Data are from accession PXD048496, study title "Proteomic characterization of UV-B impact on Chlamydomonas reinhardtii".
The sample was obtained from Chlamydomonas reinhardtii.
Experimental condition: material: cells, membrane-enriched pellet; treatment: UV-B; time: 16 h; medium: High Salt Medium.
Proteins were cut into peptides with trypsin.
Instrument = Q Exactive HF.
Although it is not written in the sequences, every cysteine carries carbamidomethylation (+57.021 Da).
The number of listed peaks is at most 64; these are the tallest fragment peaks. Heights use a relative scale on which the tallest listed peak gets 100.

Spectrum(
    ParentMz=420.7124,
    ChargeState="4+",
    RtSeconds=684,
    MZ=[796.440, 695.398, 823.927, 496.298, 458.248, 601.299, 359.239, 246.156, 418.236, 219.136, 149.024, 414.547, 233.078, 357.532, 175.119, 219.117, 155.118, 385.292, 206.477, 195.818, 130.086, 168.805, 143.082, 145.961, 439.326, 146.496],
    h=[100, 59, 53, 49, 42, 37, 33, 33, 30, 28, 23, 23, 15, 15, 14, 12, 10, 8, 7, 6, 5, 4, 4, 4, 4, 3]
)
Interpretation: M(+15.99)VTGDNIHTAQHIAR (good)
Mods: oxidation on M1
Molecular formula: C69H114N24O23S
Calculated monoisotopic mass: 1678.8209 Da
Error: -0.3 ppm
Explained intensity: 55%
Bonds covered: 6 of 14
Precursor neutral mass: 1678.820 Da
Order taken from the database: M1-H8, A10-Q11
Peak identities: 175.119 y1, 246.156 y2, 359.239 y3, 496.298 y4, 695.398 y6, 796.440 y7, 458.248 y8-H2O^2, 219.117 a2